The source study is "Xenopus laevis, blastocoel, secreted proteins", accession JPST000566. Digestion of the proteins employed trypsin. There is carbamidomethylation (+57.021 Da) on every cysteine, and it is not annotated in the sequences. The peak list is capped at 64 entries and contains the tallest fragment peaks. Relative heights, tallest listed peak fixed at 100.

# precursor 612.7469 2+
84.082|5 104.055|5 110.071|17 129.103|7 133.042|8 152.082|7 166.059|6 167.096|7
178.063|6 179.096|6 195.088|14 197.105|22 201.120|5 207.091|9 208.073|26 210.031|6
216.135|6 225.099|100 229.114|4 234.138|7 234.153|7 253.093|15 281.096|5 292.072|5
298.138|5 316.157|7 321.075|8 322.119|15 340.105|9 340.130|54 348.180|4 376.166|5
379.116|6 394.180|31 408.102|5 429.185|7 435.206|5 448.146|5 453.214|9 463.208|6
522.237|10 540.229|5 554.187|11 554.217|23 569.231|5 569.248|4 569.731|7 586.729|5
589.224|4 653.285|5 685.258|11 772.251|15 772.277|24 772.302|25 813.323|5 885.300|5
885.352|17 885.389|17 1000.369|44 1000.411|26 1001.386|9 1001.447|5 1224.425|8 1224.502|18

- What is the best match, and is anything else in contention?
  SHDISMCCSK (near certain)

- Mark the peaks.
  84.082 is imm K-NH3, 104.055 is imm M, 110.071 is imm H, 129.103 is y1-H2O, 133.042 is imm C(cam), 197.105 is a2, 201.120 is internal-IS, 207.091 is b2-H2O, 216.135 is y2-H2O, 225.099 is b2, 234.138 is y2, 253.093 is internal-HD, 298.138 is internal-DIS-H2O, 316.157 is internal-DIS, 321.075 is internal-CC, 322.119 is b3-H2O, 340.130 is b3, 376.166 is y3-H2O, 379.116 is internal-SMC, 394.180 is y3, 408.102 is internal-CCS, 435.206 is b4-H2O, 453.214 is b4, 522.237 is b5-H2O, 540.229 is b5, 554.217 is y4, 569.231 is y9++, 653.285 is b6-H2O, 685.258 is y5, 772.277 is y6, 813.323 is b7-H2O, 885.352 is y7, 1000.369 is y8, 1001.386 is y8 13C, 1224.502 is p

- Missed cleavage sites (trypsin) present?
  Missed cleavages: none.

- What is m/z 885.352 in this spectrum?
  m/z 885.352 is assigned as y7, that is, the last 7 residues (ISMCCSK), charge 1+.

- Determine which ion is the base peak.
  At m/z 225.099: b2, corresponding to the first 2 residues (SH), charge 1+.

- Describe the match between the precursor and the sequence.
  Referenced to the computed m/z of 612.7439, the error is +4.8 ppm.